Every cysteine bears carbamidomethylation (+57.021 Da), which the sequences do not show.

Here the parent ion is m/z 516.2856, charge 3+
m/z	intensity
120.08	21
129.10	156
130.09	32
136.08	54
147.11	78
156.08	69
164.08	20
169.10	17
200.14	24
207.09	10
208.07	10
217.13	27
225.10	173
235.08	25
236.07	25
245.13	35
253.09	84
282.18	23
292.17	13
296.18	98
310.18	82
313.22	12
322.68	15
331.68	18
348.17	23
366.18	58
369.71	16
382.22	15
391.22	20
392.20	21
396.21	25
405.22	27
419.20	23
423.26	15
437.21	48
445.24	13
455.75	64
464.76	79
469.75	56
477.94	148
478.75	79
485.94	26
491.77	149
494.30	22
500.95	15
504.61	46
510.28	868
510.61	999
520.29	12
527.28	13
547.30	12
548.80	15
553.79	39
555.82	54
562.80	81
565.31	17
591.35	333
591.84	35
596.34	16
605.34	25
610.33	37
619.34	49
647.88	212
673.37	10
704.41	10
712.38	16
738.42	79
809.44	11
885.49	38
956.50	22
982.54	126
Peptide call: DHLAKPFFPAIYK (high)
Modified residues: none
Calculated mass: 1545.8344 Da
Error: +0.4 ppm
Intensity explained: 90%
Backbone bonds with an ion: 12 of 12
Interpreted peaks: precursor-NH3+++ 510.61, precursor-H2O+++ 510.28, y5 591.35, y11++ 647.88, a2 225.10, y1-H2O 129.10, y8++ 491.77, y12+++ 477.94, y8 982.54, y5++ 296.18, b2 253.09, y2 310.18, b10++ 562.80, y6 738.42, b8++ 478.75, y1 147.11, b3 366.18, b8-H2O++ 469.75, immonium Y 136.08, y9++ 555.82, b11++ 619.34, b4 437.21, b10-H2O++ 553.79, y7 885.49, b11-H2O++ 610.33, internal PF 245.13, y1-NH3 130.09, internal PF-CO 217.13, b7++ 405.22, b2-H2O 235.08, b7-H2O++ 396.21, internal AK 200.14, b3-H2O 348.17, internal PAI 282.18, b4-H2O 419.20, y4 494.30, b8 956.50, internal PFF 392.20, immonium F 120.08, b6++ 331.68, internal PA 169.10, b5 565.31, y6++ 369.71, b6-H2O++ 322.68, y3 423.26, internal PAIY 445.24, y2-H2O 292.17, b9++ 527.28, internal LAK 313.22, internal KPFF 520.29, b5-H2O 547.30, internal PFFPAI 673.37

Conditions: Sample details: run type: standard. Frag. method: HCD. Source: synthetic peptides.